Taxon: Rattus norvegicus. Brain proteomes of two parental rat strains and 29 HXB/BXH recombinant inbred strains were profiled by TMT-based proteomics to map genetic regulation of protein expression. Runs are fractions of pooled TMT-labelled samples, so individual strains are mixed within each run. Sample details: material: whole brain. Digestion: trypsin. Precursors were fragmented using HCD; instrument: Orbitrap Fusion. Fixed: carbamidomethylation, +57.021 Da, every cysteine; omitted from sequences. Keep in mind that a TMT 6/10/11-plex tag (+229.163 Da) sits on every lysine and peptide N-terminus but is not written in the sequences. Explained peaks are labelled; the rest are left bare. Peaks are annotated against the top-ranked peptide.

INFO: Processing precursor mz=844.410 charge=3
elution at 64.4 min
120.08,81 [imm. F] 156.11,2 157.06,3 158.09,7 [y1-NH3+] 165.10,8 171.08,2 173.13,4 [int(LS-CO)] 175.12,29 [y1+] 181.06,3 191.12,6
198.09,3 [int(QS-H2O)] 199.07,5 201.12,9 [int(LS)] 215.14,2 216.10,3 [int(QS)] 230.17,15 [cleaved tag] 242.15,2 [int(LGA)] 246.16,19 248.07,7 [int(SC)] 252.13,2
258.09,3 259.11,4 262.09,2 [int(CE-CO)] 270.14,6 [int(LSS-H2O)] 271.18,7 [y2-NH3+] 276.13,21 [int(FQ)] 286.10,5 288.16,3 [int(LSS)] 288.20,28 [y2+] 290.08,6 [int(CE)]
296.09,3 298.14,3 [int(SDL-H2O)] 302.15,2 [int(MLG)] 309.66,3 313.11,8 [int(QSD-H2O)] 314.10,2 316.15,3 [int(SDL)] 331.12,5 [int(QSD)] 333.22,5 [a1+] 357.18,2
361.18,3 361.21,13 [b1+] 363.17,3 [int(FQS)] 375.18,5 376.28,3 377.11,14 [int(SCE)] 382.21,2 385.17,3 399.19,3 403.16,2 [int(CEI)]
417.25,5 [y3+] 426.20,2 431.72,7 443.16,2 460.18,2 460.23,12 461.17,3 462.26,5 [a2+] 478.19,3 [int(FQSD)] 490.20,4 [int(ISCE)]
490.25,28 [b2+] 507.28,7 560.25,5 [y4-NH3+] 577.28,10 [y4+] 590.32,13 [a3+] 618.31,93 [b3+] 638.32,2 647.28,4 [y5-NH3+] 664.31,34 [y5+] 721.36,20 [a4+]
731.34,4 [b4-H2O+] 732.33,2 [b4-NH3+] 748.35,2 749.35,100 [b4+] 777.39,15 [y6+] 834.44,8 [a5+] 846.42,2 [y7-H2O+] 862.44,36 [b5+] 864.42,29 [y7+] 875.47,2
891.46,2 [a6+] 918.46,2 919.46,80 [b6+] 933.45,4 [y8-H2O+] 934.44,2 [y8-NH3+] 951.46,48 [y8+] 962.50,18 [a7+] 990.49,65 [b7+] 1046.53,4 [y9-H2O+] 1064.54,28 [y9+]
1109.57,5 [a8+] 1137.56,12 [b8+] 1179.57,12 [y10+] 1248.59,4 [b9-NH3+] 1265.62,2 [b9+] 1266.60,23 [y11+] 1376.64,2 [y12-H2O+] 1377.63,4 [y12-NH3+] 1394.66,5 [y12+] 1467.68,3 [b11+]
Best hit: MEQMLGAFQSDLSSISCEIR - 0.99
Modified residues: only the fixed ones
Elemental formula: C103[13C]4H176N27[15N]O36S3
Monoisotopic mass: 2530.2069 Da
Bonds covered: 19 of 19
Species: Rattus norvegicus
Order not fixed by the main ion series: none